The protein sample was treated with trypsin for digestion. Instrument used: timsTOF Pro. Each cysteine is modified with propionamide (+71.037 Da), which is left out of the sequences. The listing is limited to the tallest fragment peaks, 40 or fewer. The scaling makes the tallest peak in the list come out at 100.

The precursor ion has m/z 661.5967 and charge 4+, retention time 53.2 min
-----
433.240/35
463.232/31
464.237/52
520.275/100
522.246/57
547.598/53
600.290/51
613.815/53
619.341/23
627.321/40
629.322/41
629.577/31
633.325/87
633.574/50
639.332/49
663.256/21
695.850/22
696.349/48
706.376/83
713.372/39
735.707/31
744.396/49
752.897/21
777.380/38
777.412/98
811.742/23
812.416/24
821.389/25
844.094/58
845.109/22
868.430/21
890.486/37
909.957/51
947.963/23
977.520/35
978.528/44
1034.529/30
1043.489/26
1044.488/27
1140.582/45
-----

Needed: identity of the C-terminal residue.
K = lysine.

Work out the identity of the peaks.
- 433.24: y4
- 463.23: internal-PEVH
- 520.28: y5
- 600.29: internal-PEVHH
- 619.34: y6
- 627.32: b11^2
- 633.33: y23^4
- 633.57: y23^4+i
- 639.33: y12^2
- 706.38: y7
- 713.37: b6
- 735.71: y20^3
- 744.40: y14^2
- 777.41: y8
- 811.74: y22^3
- 844.09: y23^3
- 868.43: b15-H2O^2
- 890.49: y9
- 977.52: y10
- 1034.53: y19^2
- 1140.58: y11

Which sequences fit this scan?
  IPEVHHISQDPLHYSIASVSASQK - confident